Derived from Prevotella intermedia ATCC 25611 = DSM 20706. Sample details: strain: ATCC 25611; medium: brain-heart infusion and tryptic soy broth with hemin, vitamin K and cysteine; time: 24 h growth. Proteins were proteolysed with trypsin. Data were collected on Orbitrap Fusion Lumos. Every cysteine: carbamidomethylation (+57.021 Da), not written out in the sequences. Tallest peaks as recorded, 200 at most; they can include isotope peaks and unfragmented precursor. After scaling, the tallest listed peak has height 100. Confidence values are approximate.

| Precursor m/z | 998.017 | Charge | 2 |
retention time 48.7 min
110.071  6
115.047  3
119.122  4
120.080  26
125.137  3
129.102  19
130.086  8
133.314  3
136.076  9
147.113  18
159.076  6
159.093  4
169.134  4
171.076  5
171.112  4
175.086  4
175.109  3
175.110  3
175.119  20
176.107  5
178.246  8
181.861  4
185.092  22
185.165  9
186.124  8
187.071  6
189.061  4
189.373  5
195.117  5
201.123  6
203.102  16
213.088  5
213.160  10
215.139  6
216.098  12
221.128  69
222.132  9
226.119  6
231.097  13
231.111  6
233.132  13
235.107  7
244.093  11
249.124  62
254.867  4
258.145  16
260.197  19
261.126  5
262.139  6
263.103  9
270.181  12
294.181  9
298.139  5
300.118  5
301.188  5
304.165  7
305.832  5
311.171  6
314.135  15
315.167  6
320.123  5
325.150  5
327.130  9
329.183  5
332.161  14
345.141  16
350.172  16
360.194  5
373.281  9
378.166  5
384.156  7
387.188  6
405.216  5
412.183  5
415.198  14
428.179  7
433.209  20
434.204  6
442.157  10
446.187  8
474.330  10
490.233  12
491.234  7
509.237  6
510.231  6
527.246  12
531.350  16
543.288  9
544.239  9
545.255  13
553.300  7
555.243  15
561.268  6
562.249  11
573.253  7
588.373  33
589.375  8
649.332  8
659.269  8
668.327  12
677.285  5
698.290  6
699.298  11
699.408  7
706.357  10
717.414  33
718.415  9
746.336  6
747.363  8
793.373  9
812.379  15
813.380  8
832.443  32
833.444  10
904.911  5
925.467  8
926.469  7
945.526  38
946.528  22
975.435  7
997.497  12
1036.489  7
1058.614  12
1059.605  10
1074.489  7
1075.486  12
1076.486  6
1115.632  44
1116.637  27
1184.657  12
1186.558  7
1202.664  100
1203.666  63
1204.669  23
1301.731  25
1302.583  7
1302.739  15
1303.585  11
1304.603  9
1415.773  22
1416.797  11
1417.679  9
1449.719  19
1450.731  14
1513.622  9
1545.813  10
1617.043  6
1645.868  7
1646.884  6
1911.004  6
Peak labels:
y_12: 1202.664
a_2: 221.128
y_12 M+1: 1203.666
b_2: 249.124
y_11: 1115.632
y_9: 945.526
y_7: 717.414
y_6: 588.373
y_8: 832.443
y_11 M+1: 1116.637
immonium F: 120.080
y_13: 1301.731
y_12 M+2: 1204.669
y_9 M+1: 946.528
int TT-H2O: 185.092
y_14: 1415.773
b_4-H2O: 433.209
y_1-H2O: 129.102
y_2: 260.197
y_1: 147.113
int TT: 203.102
y_5: 531.350
b_3: 350.172
int TEN: 345.141
int SGI: 258.145
y_13 M+1: 1302.739
b_3-H2O: 332.161
int TE: 231.097
int GGT: 216.098
y_12-H2O: 1184.657
y_10: 1058.614
int EN: 244.093
b_5-H2O: 562.249
y_8 M+1: 833.444
y_4: 474.330
int TEN-H2O: 327.130
y_3: 373.281
b_7: 793.373
a_2 M+1: 222.132
y_7 M+1: 718.415
y_6 M+1: 589.375
int TTEN: 446.187
y_1-NH3: 130.086
y_7-H2O: 699.408
y_16: 1645.868
y_16 M+1: 1646.884
int EG: 187.071
int TI: 215.139
b_2-H2O: 231.111
int GT: 159.076
b_6-NH3: 677.285
int GGTI: 329.183
int TE-H2O: 213.088
int GI: 171.112
int TT-CO: 175.109
Leading candidate: TFTTENVSGIIDEGGTILK [99%]
PTMs: none
Bond coverage: 16 of 18
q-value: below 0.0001
Protein match: ATP-dependent 6-phosphofructokinase (pfkA, A0A0H5BKT5)
Species: Prevotella intermedia